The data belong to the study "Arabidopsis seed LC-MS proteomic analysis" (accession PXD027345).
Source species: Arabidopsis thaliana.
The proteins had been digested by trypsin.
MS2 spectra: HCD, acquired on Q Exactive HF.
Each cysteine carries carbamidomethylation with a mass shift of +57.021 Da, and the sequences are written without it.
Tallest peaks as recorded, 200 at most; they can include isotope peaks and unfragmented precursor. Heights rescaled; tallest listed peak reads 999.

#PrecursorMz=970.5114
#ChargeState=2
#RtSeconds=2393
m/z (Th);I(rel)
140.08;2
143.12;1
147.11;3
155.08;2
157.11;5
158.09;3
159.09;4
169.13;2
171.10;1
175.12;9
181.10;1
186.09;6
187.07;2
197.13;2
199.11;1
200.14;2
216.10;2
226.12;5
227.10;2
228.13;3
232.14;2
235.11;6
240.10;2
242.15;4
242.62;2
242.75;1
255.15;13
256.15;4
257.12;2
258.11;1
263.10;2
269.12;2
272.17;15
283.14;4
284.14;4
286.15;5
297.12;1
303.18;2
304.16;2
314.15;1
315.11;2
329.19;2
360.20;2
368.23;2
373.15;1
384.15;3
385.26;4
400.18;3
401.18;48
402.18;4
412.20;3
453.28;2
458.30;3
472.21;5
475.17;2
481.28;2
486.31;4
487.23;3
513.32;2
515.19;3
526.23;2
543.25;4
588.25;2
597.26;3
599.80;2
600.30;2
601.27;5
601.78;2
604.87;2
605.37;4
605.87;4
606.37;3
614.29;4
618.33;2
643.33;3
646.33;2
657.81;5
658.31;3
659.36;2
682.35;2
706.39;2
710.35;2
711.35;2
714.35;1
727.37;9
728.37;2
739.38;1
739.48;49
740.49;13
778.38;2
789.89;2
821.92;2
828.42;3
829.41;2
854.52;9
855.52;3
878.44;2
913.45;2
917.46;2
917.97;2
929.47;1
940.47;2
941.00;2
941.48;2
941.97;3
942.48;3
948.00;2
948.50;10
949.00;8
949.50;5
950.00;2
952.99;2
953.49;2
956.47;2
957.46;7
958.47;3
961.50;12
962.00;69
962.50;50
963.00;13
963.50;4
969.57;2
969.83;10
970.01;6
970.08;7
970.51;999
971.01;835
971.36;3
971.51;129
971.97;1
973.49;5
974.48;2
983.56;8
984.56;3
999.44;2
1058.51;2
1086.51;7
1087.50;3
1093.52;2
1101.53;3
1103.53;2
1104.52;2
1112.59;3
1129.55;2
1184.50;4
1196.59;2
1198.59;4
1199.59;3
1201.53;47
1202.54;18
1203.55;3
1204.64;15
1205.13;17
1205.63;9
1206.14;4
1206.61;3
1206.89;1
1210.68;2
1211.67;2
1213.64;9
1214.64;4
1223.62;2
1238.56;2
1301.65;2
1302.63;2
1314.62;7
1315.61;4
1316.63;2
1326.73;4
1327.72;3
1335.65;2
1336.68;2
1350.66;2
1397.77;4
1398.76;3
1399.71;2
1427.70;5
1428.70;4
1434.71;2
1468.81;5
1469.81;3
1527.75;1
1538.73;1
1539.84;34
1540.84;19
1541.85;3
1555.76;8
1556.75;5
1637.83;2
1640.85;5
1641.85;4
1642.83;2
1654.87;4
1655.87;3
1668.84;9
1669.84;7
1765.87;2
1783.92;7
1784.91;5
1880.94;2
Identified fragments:
175.12 → y1 +R
272.17 → y2 +P
385.26 → y3 +I
513.32 → y4 +Q
739.48 → y6 +LL
854.52 → y7 +D
983.56 → y8 +E
1112.59 → y9 +E
1213.64 → y10 +T
1326.73 → y11 +I
1397.77 → y12 +A
1468.81 → y13 +A
1539.84 → y14 +A
1654.87 → y15 +D
1783.92 → y16 +E
286.15 → b2 +RE
401.18 → b3 +D
472.21 → b4 +A
543.25 → b5 +A
614.29 → b6 +A
727.37 → b7 +I
828.42 → b8 +T
957.46 → b9 +E
1086.51 → b10 +E
1201.53 → b11 +D
601.27 → b11^2
1314.62 → b12 +L
657.81 → b12^2
1427.70 → b13 +L
714.35 → b13^2
1555.76 → b14 +Q
778.38 → b14^2
1668.84 → b15 +I
157.11 → y1-18
158.09 → y1-17
255.15 → y2-17
368.23 → y3-17
1637.83 → y15-17
269.12 → b2-17
384.15 → b3-17
526.23 → b5-17
597.26 → b6-17
710.35 → b7-17
1184.50 → b11-17
1538.73 → b14-17
929.47 → a9
1058.51 → a10
1399.71 → a13
1640.85 → a15
961.50 → prec-18^2
962.00 → prec-17^2
970.51 → prec^2
187.07 → internal DA
242.15 → internal LQ
258.11 → internal DAA
475.17 → internal TEED
256.15 → y2-17 M+1
402.18 → b3 M+1
601.78 → b11^2 M+1
658.31 → b12^2 M+1
711.35 → b7-17 M+1
728.37 → b7 M+1
740.49 → y6 M+1
855.52 → y7 M+1
958.47 → b9 M+1
962.50 → prec-17^2 M+1
963.00 → prec-17^2 M+2
963.50 → prec-17^2 M+3
971.01 → prec^2 M+1
971.51 → prec^2 M+2
984.56 → y8 M+1
1087.50 → b10 M+1
1202.54 → b11 M+1
1214.64 → y10 M+1
1315.61 → b12 M+1
1428.70 → b13 M+1
1469.81 → y13 M+1
1540.84 → y14 M+1
1541.85 → y14 M+2
1556.75 → b14 M+1
1641.85 → a15 M+1
1655.87 → y15 M+1
1669.84 → b15 M+1
1784.91 → y16 M+1
Candidate: REDAAAITEEDLLQIPR [high]
Mods: none; Chemical formula: C82H138N24O30; Theoretical neutral mass: 1939.0011 Da; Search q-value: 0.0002; Neutral mass: 1939.008 Da